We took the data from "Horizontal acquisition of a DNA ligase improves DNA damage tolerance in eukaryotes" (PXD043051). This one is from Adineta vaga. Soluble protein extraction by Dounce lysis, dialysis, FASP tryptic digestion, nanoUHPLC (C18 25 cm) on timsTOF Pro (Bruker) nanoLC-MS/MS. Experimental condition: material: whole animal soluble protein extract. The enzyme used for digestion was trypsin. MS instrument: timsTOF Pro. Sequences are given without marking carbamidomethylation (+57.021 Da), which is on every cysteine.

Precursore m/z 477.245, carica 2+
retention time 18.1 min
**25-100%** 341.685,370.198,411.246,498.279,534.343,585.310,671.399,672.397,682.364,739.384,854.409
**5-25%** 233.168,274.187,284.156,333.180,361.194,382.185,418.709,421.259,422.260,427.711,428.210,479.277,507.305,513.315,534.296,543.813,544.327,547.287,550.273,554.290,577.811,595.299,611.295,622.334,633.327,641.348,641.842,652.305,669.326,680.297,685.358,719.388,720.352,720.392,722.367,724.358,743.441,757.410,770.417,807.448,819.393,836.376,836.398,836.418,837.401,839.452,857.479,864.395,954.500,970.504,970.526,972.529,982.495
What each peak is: 274.187 (y2); 411.246 (y3); 498.279 (y4); 585.310 (y5); 682.364 (y6); 341.685 (y6^2+); 739.384 (y7); 370.198 (y7^2+); 854.409 (y8); 427.711 (y8^2+); 680.297 (b7); 284.156 (y5-H2O^2+); 361.194 (y7-H2O^2+); 836.398 (y8-H2O); 652.305 (a7)
Peptide candidates:
  VDGPSSHVR [0.99]
Mods: none
Chemical formula: C39H64N14O14
Theoretical neutral mass: 952.4726 Da
Share of listed intensity explained: 48%
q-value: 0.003
Measured neutral mass: 952.475 Da